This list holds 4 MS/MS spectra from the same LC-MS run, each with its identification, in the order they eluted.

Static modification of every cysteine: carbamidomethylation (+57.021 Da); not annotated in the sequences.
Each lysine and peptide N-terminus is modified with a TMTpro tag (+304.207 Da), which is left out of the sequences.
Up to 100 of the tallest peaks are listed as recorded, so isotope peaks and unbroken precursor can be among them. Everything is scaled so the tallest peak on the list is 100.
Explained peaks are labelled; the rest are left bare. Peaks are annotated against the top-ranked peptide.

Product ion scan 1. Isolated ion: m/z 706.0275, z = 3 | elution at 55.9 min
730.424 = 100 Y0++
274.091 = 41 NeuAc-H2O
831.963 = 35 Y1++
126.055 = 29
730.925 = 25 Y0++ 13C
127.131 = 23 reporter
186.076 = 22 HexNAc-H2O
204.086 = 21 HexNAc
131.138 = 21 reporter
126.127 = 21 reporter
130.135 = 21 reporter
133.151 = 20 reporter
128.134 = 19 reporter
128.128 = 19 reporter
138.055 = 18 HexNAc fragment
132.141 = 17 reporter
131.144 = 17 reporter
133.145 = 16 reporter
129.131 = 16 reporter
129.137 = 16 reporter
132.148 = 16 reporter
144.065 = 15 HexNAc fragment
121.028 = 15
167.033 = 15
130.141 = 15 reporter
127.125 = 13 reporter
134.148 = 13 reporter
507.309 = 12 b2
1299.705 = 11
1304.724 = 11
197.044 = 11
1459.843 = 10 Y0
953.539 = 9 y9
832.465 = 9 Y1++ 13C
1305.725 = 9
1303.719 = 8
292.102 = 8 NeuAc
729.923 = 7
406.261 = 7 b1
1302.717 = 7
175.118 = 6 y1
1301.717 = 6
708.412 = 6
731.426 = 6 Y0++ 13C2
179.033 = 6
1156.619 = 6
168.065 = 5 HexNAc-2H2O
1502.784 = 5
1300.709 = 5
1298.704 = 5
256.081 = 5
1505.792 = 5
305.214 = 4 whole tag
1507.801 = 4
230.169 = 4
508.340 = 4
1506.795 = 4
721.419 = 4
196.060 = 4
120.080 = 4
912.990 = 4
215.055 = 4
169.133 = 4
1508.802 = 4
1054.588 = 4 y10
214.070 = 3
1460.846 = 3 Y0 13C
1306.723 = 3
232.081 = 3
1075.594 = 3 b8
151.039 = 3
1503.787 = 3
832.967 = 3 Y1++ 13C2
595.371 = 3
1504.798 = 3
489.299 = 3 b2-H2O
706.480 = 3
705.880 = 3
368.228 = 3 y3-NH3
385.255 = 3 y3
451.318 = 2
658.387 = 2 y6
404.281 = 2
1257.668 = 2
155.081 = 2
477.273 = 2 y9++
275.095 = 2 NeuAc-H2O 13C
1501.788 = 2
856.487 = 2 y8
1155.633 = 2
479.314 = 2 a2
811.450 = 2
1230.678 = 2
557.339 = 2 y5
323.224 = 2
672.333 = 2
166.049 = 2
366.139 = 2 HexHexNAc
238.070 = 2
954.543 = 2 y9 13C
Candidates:
  TTPPTTATPIR + O-linked sugar of composition HexNAc1Hex1NeuAc1 (+656.228 Da) (site open), high
Precursor neutral mass: 2115.061 Da

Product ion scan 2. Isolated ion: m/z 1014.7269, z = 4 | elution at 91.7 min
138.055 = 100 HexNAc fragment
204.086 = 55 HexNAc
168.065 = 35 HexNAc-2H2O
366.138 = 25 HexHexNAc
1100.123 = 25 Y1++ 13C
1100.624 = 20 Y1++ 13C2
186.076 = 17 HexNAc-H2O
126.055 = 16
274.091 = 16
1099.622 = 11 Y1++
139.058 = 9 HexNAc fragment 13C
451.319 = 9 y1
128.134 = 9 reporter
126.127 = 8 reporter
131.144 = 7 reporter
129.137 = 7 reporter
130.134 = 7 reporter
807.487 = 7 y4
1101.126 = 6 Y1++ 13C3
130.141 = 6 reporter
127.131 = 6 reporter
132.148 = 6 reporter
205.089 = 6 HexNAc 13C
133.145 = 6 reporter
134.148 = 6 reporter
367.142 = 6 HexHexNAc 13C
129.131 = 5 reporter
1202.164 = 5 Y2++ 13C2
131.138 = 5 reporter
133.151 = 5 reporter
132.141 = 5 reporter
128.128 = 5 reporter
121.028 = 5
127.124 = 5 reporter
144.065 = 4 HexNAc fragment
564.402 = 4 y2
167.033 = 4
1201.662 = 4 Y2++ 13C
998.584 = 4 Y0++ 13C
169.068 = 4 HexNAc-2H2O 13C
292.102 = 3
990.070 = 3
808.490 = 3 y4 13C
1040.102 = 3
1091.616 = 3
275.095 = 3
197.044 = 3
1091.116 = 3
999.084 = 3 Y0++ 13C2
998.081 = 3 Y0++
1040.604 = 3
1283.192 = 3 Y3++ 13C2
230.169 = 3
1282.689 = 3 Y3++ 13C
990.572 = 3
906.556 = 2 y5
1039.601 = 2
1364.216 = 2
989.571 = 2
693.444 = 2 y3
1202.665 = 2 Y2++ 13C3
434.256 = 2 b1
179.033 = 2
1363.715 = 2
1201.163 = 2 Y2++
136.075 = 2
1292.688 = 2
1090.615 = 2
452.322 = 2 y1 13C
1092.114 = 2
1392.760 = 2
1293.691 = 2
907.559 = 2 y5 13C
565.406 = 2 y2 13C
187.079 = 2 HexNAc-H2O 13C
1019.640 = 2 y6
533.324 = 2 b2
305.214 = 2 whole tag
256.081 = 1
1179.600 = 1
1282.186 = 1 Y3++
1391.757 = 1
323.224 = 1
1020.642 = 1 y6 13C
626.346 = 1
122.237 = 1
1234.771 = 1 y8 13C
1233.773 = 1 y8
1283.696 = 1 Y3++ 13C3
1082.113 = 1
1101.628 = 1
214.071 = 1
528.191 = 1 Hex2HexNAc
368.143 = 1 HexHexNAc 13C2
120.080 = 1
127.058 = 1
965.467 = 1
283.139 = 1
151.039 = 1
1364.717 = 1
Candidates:
  EVNDTLLVNELK with an N-glycan of about 2061 Da, composition not settled, high
Precursor neutral mass: 4054.878 Da

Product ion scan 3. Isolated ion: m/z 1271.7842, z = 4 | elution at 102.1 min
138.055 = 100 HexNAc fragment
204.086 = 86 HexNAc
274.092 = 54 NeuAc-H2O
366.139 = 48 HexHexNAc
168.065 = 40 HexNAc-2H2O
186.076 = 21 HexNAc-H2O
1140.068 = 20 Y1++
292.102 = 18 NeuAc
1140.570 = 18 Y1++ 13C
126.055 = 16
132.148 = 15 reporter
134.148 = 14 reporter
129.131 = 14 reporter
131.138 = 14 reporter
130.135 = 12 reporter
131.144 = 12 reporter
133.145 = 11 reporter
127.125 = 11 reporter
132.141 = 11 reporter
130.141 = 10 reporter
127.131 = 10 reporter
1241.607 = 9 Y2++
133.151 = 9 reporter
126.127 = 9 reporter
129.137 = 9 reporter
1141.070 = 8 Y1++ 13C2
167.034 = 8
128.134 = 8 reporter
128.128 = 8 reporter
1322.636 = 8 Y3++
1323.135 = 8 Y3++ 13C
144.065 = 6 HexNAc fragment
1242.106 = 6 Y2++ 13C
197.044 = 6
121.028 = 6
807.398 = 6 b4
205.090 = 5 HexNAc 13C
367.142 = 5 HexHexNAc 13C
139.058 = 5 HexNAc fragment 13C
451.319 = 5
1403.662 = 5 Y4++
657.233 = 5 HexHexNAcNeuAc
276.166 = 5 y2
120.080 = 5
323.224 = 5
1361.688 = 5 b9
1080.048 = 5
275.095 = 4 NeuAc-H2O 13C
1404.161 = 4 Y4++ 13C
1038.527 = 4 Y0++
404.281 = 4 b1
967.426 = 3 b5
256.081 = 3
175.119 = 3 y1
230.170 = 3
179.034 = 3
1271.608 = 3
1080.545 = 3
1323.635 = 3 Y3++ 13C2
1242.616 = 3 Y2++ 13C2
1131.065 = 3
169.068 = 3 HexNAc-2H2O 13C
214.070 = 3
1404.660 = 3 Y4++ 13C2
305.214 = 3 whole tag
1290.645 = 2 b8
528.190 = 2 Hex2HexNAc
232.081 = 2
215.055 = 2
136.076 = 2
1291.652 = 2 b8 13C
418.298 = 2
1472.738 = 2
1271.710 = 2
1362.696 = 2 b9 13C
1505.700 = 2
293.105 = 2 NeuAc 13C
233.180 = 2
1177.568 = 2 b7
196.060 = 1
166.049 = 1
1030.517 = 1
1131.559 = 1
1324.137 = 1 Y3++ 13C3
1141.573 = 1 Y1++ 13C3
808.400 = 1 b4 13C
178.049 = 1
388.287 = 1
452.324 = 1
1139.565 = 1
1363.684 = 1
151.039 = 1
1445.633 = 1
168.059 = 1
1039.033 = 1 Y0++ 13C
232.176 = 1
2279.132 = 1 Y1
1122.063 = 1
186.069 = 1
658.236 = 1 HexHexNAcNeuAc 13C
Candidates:
  VCQDCPLLAPLNDTR plus an N-glycan near 3008 Da; its composition is open, high
Precursor neutral mass: 5083.108 Da

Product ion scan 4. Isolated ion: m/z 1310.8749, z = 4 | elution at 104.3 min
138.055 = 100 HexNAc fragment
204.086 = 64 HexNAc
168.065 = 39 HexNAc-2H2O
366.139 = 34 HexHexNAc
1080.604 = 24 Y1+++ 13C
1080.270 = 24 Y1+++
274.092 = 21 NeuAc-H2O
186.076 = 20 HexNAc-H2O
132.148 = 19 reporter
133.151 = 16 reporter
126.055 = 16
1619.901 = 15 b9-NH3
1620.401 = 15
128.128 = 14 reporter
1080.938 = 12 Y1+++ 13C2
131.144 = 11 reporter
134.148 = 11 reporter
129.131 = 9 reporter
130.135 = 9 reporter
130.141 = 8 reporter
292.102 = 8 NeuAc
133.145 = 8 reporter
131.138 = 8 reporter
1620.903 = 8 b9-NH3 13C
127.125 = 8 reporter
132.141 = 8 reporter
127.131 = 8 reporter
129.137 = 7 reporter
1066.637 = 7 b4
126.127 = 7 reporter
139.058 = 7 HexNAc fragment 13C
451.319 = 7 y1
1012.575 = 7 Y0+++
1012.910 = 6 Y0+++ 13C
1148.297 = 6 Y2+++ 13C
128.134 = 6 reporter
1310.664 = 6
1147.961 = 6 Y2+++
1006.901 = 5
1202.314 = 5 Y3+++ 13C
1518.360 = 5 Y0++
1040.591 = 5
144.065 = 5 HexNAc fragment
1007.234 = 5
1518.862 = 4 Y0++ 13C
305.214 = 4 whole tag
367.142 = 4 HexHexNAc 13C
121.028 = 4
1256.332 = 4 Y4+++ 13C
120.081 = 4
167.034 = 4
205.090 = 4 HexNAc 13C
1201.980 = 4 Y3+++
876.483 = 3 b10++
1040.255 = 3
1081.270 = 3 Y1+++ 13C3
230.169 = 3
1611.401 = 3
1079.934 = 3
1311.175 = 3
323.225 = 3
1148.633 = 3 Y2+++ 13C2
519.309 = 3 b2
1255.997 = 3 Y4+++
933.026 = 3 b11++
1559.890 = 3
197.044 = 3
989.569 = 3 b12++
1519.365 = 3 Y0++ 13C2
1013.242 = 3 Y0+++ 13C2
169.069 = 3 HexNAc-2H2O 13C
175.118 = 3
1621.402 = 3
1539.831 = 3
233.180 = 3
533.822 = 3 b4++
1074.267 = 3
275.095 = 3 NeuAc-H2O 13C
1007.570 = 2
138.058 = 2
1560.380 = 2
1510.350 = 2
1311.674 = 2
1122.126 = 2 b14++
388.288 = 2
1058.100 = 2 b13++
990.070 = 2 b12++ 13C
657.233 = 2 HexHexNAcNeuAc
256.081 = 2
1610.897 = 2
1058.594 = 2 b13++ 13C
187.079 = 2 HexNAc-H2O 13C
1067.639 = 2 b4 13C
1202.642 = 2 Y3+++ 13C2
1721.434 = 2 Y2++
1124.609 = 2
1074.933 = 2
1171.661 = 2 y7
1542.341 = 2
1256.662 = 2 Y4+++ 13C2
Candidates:
  VDKDLQSLEDILHQVEN[+2204.7724]K, high
Calculated monoisotopic mass: 5239.4845 Da
Protein: Fibrinogen gamma chain (FGG, P02679)
Precursor neutral mass: 5239.470 Da

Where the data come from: The analysed material came from Homo sapiens. The proteins had been digested by trypsin. The fragmentation method was HCD, and the measurements were made on Orbitrap Exploris 480.